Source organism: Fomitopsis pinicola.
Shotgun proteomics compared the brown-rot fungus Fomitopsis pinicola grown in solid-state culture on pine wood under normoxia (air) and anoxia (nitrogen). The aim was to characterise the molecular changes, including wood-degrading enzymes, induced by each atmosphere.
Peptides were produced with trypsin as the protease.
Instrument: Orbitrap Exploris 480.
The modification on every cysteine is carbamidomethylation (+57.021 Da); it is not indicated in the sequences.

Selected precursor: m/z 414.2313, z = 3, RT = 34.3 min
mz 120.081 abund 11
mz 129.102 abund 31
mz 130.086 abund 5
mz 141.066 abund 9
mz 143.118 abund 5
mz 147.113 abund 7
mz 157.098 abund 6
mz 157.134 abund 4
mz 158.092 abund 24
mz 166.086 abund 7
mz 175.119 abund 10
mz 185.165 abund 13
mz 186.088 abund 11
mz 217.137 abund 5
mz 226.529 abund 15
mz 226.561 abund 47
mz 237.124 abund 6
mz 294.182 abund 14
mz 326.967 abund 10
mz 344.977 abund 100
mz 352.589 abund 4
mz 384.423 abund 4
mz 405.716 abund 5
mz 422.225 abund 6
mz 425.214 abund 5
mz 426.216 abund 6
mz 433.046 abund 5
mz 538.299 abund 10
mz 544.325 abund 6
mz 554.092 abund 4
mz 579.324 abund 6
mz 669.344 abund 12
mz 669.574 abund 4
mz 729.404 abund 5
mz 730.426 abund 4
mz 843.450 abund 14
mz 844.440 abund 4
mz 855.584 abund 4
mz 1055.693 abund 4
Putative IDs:
1) NAIVNNAHLFK | confident, 99%
Molecular formula: C56H89N17O15
Calculated monoisotopic mass: 1239.6724 Da
Bonds covered: 6 of 10
Fragment annotation:
  147.11 y1+
  294.18 y2+
  544.33 y4+
  729.40 y6+
  843.45 y7+
  422.23 y7++
  186.09 b2+
  129.10 y1-H2O+
  130.09 y1-NH3+
  158.09 a2+
  120.08 imm(F)